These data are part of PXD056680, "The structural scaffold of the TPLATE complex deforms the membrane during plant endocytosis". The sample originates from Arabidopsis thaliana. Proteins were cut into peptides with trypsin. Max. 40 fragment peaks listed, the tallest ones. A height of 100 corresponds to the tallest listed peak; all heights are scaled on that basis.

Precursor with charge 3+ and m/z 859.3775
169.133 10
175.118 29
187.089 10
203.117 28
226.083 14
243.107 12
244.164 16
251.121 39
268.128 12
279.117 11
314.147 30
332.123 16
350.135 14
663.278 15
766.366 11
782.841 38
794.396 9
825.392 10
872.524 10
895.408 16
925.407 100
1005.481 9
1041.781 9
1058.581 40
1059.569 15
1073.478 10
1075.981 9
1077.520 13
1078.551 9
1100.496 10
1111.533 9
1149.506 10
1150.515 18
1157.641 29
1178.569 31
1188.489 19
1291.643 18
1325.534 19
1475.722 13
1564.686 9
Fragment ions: {"y1 +R": 175.118, "y9": 1073.478, "y10 +D": 1188.489, "y11 +H": 1325.534, "y11^2": 663.278, "y14 +PAA": 1564.686, "y14^2": 782.841, "y17^2 +PST": 925.407, "y20^2 +DSV": 1075.981, "y21^2 +F": 1149.506, "b2 +FM": 279.117, "a2": 251.121, "internal FDS-H2O": 332.123, "internal FDS": 350.135}
Ranked matches:
- FMFDSVPSTPAAHDDFSNNSFSR [strong]
Mods: none; Molecular formula: C113H158N30O38S; Calculated mass: 2575.1074 Da; Mass error: +1.3 ppm; Share of listed intensity explained: 45%; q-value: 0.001; Neutral mass: 2575.111 Da; Stretches of unproven order: F1-M2, D4-V6, P7-T9, P10-A12, D15-S22